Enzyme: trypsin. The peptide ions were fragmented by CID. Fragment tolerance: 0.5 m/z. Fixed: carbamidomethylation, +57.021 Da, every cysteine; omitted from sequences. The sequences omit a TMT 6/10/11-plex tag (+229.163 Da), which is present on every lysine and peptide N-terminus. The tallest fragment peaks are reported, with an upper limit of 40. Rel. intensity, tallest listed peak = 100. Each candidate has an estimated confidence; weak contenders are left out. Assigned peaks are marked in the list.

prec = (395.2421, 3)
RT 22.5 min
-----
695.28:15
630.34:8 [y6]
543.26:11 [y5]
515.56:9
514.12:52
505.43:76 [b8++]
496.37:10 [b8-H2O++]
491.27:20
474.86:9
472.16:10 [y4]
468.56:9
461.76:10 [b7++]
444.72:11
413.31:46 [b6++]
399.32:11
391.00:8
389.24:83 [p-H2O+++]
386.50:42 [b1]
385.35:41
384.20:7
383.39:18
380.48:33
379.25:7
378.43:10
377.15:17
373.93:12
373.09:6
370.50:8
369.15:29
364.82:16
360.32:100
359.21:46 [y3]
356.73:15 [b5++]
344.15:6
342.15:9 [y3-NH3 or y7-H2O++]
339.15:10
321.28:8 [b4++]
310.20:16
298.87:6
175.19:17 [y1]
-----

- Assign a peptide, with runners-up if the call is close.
  RPASALPSR
Confidence: confident